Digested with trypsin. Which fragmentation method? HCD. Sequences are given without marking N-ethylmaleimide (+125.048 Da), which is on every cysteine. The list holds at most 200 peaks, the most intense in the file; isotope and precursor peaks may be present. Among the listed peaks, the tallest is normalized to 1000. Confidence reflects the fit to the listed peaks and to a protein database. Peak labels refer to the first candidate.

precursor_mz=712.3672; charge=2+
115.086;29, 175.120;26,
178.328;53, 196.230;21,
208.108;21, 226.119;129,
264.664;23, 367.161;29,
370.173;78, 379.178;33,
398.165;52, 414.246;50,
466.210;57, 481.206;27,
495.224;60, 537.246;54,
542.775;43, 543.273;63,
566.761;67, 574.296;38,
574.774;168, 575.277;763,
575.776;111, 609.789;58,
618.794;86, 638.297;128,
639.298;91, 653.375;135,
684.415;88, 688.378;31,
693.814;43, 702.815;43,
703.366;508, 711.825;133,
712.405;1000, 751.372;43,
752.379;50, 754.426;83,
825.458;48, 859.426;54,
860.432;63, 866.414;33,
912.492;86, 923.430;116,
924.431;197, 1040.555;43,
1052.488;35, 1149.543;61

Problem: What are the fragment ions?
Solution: 175.120 [y1 +R] | 414.246 [y4 +PAA] | 653.375 [y7 +PAA] | 754.426 [y8 +T] | 825.458 [y9 +A] | 912.492 [y10 +S] | 1040.555 [y11 +Q] | 226.119 [b2 +QP] | 208.108 [b2-18] | 367.161 [b4-17] | 495.224 [b5-17] | 703.366 [precursor-18^2]

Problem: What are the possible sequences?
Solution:
  QPSAQSATPAAPAAR: 99%

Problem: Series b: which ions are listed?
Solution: b2.

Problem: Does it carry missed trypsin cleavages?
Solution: Missed sites: 0.